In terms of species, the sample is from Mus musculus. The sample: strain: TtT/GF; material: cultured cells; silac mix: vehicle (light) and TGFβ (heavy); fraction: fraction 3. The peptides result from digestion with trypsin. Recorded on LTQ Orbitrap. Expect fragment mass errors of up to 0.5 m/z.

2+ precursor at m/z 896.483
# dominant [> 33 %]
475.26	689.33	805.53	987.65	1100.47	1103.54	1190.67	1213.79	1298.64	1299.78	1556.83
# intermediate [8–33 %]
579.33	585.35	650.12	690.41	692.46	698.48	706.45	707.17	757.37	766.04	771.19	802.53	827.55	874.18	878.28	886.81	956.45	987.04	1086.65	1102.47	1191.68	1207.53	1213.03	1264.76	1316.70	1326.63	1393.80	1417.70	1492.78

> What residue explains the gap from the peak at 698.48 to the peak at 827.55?
The difference is 129.07, which corresponds to glutamate (E), residue mass 129.04.

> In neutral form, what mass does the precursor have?
The m/z less the proton mass (1.00728), all multiplied by 2, is 1790.951 Da.

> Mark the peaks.
579.33 = b5, 585.35 = y5, 692.46 = b6, 698.48 = y6, 805.53 = b7, 827.55 = y7, 987.65 = y8, 1100.47 = y9, 1190.67 = b10-NH3, 1191.68 = b10-NH3 13C, 1207.53 = b10, 1213.79 = y10, 1264.76 = b11, 1326.63 = y11, 1393.80 = b12, 1492.78 = b13, 1556.83 = y13

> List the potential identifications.
TK(+6.02)DDIIIC(+57.02)EIGEVFK(+6.02)
ID confidence: high

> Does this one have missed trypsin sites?
Missed cleavages: none.